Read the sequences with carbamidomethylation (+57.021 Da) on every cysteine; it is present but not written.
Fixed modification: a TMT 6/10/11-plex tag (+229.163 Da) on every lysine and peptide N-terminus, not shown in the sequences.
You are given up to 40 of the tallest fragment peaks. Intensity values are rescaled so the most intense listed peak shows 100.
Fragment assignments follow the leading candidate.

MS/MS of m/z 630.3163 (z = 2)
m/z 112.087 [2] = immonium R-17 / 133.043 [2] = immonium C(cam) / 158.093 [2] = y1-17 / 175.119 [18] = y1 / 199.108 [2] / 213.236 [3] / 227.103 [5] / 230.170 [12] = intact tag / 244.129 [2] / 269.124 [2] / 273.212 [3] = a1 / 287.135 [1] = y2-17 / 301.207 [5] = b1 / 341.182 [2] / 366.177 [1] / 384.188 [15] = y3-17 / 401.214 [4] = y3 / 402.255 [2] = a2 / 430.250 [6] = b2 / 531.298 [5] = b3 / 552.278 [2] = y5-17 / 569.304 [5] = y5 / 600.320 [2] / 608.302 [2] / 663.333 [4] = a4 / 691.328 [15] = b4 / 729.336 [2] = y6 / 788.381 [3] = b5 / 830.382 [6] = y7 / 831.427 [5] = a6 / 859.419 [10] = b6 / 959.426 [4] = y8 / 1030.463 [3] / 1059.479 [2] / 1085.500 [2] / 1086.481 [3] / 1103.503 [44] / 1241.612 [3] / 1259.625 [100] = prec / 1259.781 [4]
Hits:
1) AETCPAPER - very strong, 99%
Modified residues: only the fixed ones; Chemical formula: C49[13C]4H87N14[15N]O18S; Theoretical neutral mass: 1258.6179 Da; Precursor error: +0.1 ppm; Intensity explained: 74%; Bond coverage: 7 of 8; Source protein: Unconventional myosin-Ic (MYO1C, O00159); Position in protein: 158-166; Measured neutral mass: 1258.618 Da; Termini: one end was not made by the enzyme; Order not fixed by the main ion series: P7-E8

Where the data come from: The sample was prepared from Homo sapiens. The sample: material: esophageal biopsy; multiplexed: Barrett's esophagus, paired adjacent normal and non-Barrett's control biopsies. Protein cleavage by trypsin. MS instrument: Q Exactive HF-X. Processing: isotope clusters collapsed and converted to charge 1; other peaks left as measured.